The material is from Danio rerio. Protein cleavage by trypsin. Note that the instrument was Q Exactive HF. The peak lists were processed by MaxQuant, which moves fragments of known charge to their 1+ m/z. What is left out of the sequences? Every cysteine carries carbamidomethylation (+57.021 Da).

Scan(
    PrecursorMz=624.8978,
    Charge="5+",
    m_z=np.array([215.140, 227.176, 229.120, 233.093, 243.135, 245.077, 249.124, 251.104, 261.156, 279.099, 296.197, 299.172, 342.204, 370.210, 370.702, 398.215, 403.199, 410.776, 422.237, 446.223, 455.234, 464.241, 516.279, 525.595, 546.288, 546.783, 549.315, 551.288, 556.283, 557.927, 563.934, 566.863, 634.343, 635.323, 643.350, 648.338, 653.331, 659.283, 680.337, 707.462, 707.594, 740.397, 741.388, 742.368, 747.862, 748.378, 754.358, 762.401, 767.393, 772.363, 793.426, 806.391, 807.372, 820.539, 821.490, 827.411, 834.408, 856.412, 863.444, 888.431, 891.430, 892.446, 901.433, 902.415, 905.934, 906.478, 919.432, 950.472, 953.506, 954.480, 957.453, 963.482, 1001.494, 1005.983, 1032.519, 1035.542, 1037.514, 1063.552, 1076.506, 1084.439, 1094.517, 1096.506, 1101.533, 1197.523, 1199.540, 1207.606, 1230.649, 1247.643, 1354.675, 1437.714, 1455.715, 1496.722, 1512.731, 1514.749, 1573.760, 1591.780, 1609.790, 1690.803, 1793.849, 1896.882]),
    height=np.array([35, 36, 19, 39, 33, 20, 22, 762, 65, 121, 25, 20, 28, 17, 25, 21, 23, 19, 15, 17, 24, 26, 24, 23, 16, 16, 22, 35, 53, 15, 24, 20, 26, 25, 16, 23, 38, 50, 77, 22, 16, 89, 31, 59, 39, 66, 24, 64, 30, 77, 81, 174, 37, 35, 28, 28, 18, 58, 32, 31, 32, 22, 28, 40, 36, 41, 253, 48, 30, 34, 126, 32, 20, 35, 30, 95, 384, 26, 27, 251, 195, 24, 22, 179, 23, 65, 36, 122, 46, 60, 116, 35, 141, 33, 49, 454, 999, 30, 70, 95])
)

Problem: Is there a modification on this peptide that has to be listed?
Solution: No modifications to list.

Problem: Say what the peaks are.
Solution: y3 (261.156), y4 (398.215), y5 (455.234), y6 (556.283), y7 (742.368), y8 (856.412), y9 (957.453), y10 (1094.517), y11 (1207.606), y11³⁺ (403.199), y12 (1354.675), y13 (1455.715), y14 (1512.731), y15 (1609.790), y17²⁺ (905.934), b2 (279.099), b9 (1084.439), b10 (1197.523), y10-H2O (1076.506), y13-H2O (1437.714), y14-H2O²⁺ (747.862), y15-H2O (1591.780), y17-NH3 (1793.849), a2 (251.104), internal EL-CO (215.140), internal LL (227.176), internal EL (243.135), internal TF (249.124), internal PGTFI (516.279)

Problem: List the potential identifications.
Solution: DYFGAHTYELLSNPGTFIHTNWTGHGGK
ID confidence: very strong, 99%

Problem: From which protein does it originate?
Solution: 6-phosphogluconate dehydrogenase, decarboxylating (pgd, F1Q883), residues 476 to 503.

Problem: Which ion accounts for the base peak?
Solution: The annotation at m/z 1609.790 is y15, which stands for the last 15 residues (PGTFIHTNWTGHGGK), charge 1+.